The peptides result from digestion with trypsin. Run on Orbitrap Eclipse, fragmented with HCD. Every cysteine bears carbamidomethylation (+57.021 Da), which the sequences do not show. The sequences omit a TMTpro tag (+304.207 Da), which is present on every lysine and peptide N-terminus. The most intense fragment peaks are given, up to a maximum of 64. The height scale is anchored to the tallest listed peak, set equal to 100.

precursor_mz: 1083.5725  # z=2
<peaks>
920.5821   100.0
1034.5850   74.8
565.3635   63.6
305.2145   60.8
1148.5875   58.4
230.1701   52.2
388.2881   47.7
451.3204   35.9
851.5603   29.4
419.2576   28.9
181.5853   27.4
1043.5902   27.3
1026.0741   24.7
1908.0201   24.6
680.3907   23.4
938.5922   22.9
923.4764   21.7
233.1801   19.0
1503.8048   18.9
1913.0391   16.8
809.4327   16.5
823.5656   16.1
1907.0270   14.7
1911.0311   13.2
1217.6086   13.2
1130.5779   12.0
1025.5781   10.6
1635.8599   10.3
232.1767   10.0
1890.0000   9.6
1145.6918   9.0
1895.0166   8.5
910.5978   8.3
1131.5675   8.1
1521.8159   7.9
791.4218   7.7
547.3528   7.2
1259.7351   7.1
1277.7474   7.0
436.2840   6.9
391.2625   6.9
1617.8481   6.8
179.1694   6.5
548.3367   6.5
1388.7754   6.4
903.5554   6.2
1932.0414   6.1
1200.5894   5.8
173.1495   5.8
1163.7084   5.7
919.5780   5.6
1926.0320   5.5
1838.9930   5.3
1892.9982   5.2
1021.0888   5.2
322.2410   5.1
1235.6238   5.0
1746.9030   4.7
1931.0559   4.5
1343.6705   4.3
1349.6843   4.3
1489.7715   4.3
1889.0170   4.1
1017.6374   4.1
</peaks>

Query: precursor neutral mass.
Neutral mass = 2 × (m/z − 1.00728) = 2165.130 Da.

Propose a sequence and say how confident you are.
* NKS[+79.9663]PQNEDNK - 0.99

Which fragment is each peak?
920.58 b(3)-H3PO4
1034.59 prec-H3PO4^2
565.36 y(2)
305.21 cleaved tag
1148.59 y(7)
451.32 y(1)
851.56 b(2)
419.26 b(1)
680.39 y(3)
923.48 y(5)
1503.80 b(8)-H3PO4
809.43 y(4)
823.57 a(2)
1217.61 y(8)-H3PO4
1130.58 y(7)-H2O
1145.69 b(5)-H3PO4
1131.57 y(7)-NH3
791.42 y(4)-H2O
547.35 y(2)-H2O
1259.74 b(6)-H3PO4
391.26 a(1)
1617.85 b(9)-H3PO4
548.34 y(2)-NH3
1388.78 b(7)-H3PO4
1017.64 b(4)-H3PO4

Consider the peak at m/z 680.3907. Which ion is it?
It is y(3) at m/z 680.3907: the last 3 residues (DNK), charge 1+.